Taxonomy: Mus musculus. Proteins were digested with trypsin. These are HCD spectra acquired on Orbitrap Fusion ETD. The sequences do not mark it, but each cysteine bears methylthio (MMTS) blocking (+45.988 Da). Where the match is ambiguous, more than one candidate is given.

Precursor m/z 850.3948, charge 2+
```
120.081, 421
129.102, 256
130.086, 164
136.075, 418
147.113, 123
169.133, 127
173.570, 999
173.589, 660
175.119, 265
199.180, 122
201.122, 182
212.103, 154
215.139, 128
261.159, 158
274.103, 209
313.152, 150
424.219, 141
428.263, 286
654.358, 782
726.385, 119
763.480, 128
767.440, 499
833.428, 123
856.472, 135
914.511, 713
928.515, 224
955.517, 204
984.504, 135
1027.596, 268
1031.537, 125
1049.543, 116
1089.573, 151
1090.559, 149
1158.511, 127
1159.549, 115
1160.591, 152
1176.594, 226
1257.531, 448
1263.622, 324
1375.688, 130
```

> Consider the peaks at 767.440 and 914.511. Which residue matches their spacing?
The step is 147.071; phenylalanine (F) has residue mass 147.068 and matches it.

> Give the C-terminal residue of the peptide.
Arginine, symbol R.

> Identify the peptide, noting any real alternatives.
SGEYSCIFLPEPVGR
How sure: confident, 99%

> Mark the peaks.
F immonium = 120.081; Y immonium = 136.075; y1 = 175.119; internal-IF = 261.159; b3 = 274.103; y4 = 428.263; y6 = 654.358; y7 = 767.440; y8 = 914.511; y9 = 1027.596; y10 = 1176.594; y11 = 1263.622